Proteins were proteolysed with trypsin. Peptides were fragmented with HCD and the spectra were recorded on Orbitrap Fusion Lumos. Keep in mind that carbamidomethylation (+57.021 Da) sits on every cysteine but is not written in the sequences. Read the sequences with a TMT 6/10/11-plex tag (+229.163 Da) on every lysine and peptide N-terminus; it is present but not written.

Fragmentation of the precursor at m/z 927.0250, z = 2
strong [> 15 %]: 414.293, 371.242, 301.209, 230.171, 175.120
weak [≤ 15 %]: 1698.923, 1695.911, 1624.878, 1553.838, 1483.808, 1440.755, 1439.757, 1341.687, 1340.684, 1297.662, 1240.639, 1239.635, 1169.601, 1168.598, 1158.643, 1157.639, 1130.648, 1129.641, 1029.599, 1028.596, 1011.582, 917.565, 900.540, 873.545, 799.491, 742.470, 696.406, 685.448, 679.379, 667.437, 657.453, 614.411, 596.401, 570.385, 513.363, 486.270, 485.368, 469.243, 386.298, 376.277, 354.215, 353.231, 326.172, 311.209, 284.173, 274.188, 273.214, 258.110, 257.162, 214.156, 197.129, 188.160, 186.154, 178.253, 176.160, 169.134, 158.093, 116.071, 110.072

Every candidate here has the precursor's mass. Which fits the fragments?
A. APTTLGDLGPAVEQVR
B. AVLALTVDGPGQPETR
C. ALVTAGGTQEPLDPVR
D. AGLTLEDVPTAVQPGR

Choice C, ALVTAGGTQEPLDPVR. Ion matches (b and y): 3 for A, 4 for B, 19 for C and 5 for D.

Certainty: 99%
What each peak is: 175.120 is y1, 274.188 is y2, 371.242 is y3, 486.270 is y4, 696.406 is y6, 1168.598 is y11, 1239.635 is y12, 1340.684 is y13, 1439.757 is y14, 301.209 is b1, 414.293 is b2, 513.363 is b3, 614.411 is b4, 685.448 is b5, 742.470 is b6, 799.491 is b7, 900.540 is b8, 1028.596 is b9, 1157.639 is b10, 158.093 is y1-NH3, 257.162 is y2-NH3, 353.231 is y3-H2O, 354.215 is y3-NH3, 469.243 is y4-NH3, 679.379 is y6-NH3, 596.401 is b4-H2O, 667.437 is b5-H2O, 273.214 is a1, 386.298 is a2, 485.368 is a3, 657.453 is a5, 1129.641 is a10, 169.134 is int PV-CO, 197.129 is int PV, 258.110 is int QE, 326.172 is int PLD, 230.171 is intact tag, 1029.599 is b9 M+1, 1130.648 is a10 M+1